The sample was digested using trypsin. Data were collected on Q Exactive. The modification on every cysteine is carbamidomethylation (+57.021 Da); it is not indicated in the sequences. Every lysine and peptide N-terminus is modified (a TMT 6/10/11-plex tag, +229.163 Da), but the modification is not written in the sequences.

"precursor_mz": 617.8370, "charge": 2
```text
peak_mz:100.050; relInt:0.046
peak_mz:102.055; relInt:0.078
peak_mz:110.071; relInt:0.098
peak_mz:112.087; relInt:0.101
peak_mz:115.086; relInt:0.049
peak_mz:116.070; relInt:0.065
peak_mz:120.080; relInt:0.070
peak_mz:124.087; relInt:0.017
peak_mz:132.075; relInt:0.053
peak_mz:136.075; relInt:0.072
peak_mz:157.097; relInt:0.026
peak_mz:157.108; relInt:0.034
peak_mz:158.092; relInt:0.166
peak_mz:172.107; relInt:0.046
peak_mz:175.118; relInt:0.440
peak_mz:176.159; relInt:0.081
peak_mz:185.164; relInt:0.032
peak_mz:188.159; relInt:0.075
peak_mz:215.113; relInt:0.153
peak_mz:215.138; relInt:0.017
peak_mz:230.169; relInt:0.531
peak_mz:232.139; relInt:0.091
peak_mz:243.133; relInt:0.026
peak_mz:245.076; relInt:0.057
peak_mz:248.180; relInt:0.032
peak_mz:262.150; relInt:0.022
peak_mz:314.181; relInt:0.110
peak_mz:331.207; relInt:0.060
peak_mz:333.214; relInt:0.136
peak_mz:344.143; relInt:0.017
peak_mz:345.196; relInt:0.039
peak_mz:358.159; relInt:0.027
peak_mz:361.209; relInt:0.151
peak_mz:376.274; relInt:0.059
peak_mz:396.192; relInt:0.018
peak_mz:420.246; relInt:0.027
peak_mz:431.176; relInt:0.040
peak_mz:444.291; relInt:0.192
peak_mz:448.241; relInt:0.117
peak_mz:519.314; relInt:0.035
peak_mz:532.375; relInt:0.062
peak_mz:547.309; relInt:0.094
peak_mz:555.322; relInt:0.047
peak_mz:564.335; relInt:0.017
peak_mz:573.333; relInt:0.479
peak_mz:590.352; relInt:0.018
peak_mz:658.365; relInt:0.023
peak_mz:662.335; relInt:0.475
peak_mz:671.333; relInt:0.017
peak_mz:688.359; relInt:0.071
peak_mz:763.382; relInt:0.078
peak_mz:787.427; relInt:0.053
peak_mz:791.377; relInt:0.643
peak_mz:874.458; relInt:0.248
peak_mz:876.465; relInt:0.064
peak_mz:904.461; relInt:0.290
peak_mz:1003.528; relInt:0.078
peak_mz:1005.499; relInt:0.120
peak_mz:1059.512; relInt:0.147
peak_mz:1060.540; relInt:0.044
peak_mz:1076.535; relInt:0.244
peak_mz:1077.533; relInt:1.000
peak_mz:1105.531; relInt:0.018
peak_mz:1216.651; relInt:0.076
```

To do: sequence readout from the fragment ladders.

For precursor m/z 617.8370 and charge 2+: neutral mass 1233.659 Da.

Starting from water plus a proton (19.018), the y series reads from the C-terminus:
y1 175.118: +156.100 = R
y2 232.139: +57.021 = G
y3 331.207: +99.068 = V
y4 444.291: +113.084 = L/I
y5 573.333: +129.042 = E
y6 688.359: +115.026 = D
y7 787.427: +99.068 = V
y8 874.458: +87.031 = S
From the last y ion up to MH+: 360.21 = M with the terminal +229.16

b series | from N-terminus | start H+ (1.007):
b1 361.209: +360.202 = M with the terminal +229.16
b2 448.241: +87.032 = S
b3 547.309: +99.068 = V
b4 662.335: +115.026 = D
b5 791.377: +129.042 = E
b6 904.461: +113.084 = L/I
b7 1003.528: +99.067 = V
b8 1060.540: +57.012 = G
Subtracting water and the last b ion from MH+: 156.12 = R

Spectrum assigned to MSVDEIVGR (calc. 1233.659 Da). Caveat: nothing in these steps tells L from I.

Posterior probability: 0.99
Annotated peaks: 102.055: imm. E, 112.087: imm. R-17, 157.097: int. VG, 157.108: y1-18, 158.092: y1-17, 175.118: y1, 215.113: y2-17, 215.138: int. EI-28, 230.169: intact tag, 232.139: y2, 243.133: int. EI, 245.076: int. DE, 314.181: y3-17, 331.207: y3, 333.214: a1, 344.143: int. VDE, 358.159: int. DEI, 361.209: b1, 420.246: a2, 431.176: int. SVDE, 444.291: y4, 448.241: b2, 519.314: a3, 547.309: b3, 555.322: y5-18, 573.333: y5, 662.335: b4, 671.333: y6-17, 688.359: y6, 763.382: a5, 787.427: y7, 791.377: b5, 874.458: y8, 876.465: a6, 904.461: b6, 1003.528: b7, 1060.540: b8